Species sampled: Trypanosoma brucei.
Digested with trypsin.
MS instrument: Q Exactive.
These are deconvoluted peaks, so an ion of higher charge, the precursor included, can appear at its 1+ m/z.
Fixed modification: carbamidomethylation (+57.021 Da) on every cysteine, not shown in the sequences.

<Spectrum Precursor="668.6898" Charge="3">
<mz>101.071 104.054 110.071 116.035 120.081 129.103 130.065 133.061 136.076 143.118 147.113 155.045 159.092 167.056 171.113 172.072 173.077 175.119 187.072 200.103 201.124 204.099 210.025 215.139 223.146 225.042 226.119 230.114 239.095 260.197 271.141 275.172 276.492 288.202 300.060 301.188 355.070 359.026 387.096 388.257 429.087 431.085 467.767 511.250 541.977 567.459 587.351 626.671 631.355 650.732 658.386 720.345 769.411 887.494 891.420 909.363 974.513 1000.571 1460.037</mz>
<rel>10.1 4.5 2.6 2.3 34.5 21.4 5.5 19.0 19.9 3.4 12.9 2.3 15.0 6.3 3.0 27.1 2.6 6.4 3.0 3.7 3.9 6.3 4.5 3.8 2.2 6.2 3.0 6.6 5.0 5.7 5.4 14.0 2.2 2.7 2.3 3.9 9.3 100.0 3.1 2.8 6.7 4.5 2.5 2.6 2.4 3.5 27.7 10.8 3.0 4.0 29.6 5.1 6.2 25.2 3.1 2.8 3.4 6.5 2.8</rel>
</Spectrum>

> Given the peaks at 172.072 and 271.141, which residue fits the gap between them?
Peak-to-peak difference 99.069; matches valine (V), residue mass 99.068.

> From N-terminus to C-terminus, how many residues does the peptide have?
A total of 20 residues.

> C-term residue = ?
Lysine (K).

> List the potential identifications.
1. GNVEMVNFLITQAGAAIGAK (0.99)

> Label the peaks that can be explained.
{"F immonium": 120.081, "y8": 658.386, "y7": 587.351, "b2": 172.072, "y10": 887.494, "y1-H2O": 129.103, "y3": 275.172, "y1": 147.113, "Q immonium": 101.071, "y11": 1000.571, "b3": 271.141, "M immonium": 104.054, "y2-NH3": 201.124, "internal AGA": 200.103, "y4": 388.257, "b2+i": 173.077, "b2-NH3": 155.045}